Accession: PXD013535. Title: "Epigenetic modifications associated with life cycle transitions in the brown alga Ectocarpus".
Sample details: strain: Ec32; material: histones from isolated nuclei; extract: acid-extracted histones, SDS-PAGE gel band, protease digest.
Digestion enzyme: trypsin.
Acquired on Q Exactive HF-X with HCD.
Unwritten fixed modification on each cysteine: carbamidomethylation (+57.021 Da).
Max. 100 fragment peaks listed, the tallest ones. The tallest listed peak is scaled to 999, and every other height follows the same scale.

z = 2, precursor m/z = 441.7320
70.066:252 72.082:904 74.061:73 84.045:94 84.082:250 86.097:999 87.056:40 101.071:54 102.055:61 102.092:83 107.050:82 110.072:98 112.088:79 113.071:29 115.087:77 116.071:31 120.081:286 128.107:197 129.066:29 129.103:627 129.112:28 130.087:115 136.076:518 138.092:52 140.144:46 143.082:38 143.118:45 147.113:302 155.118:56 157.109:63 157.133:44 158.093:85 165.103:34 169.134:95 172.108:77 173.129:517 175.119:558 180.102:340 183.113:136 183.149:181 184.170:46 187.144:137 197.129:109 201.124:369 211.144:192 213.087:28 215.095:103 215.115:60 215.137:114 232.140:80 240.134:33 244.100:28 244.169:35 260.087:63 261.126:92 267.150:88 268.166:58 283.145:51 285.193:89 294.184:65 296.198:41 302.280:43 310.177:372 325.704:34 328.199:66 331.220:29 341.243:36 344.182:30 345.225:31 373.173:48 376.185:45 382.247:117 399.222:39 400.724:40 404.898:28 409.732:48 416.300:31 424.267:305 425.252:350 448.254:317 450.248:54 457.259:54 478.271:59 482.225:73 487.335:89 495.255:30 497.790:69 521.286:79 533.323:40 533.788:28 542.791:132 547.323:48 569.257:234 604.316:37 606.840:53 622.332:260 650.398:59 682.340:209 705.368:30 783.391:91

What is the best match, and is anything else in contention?
VTLSGDYK - high, 99%

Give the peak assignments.
72.082 -> imm(V); 74.061 -> imm(T); 84.082 -> imm(K-NH3); 86.097 -> imm(L/I); 129.103 -> y1-H2O; 130.087 -> y1-NH3; 136.076 -> imm(Y); 147.113 -> y1; 173.129 -> a2; 183.113 -> b2-H2O; 201.124 -> b2; 260.087 -> SGD internal; 296.198 -> b3-H2O; 310.177 -> y2; 373.173 -> LSGD internal; 482.225 -> y4; 569.257 -> y5; 682.340 -> y6; 783.391 -> y7

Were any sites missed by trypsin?
Missed sites: 0.

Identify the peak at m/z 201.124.
m/z 201.124 represents b2, namely the first 2 residues (VT), charge 1+.